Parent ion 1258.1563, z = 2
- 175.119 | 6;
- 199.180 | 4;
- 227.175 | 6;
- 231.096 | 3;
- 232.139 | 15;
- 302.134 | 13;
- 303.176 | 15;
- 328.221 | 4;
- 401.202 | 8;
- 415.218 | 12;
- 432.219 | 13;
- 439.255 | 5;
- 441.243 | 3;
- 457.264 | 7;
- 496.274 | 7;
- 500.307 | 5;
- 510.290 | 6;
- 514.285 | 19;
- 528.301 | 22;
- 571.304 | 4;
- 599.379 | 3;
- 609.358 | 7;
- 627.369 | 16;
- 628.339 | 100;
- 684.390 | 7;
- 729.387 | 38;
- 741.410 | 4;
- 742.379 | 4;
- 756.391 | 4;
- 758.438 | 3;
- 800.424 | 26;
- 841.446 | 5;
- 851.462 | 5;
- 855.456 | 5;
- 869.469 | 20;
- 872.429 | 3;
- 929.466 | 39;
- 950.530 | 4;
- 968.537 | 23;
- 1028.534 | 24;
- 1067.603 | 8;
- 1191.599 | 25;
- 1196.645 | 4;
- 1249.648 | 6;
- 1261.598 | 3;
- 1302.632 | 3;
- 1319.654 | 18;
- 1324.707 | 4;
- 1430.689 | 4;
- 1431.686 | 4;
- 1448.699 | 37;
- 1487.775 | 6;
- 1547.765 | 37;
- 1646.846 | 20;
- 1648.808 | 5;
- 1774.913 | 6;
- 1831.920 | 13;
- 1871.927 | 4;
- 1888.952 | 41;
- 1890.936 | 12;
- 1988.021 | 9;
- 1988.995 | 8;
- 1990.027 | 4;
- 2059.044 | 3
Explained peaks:
y(1) 175.12
y(2) 232.14
y(3) 303.18
y(4) 432.22
y(6) 628.34
y(7) 729.39
y(8) 800.42
y(9) 929.47
y(10) 1028.53
y(11) 1191.60
y(12) 1319.65
y(13) 1448.70
y(14) 1547.77
y(15) 1646.85
y(17) 1831.92
y(20) 2059.04
b(2) 227.18
b(3) 328.22
b(4) 457.26
b(5) 528.30
b(6) 627.37
b(7) 684.39
b(8) 741.41
b(9) 869.47
b(10) 968.54
b(11) 1067.60
b(12) 1196.65
b(13) 1324.71
b(14) 1487.78
y(12)-NH3 1302.63
y(13)-H2O 1430.69
b(4)-H2O 439.26
b(5)-H2O 510.29
b(6)-H2O 609.36
b(9)-H2O 851.46
b(10)-H2O 950.53
a(2) 199.18
a(5) 500.31
a(6) 599.38
precursor-NH3^2+ 1249.65
int(TE) 231.10
int(TEA) 302.13
int(TEAV) 401.20
int(ITEA) 415.22
y(13)-H2O M+1 1431.69
Candidate sequences:
#1 IITEAVGGQVVEQYVEATPVEAGR: high, 99%
Modified residues: none
Chemical formula: C110H179N29O38
Bonds covered: 21 of 23
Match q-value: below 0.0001
Residues whose order the peaks leave open: P19-V20

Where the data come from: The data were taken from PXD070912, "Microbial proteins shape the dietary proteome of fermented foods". Experimental condition: material: tempeh; extract: SDS lysate, S-Trap tryptic peptides. Protein digestion was performed with trypsin. MS/MS on Orbitrap Exploris 480, fragmentation by HCD.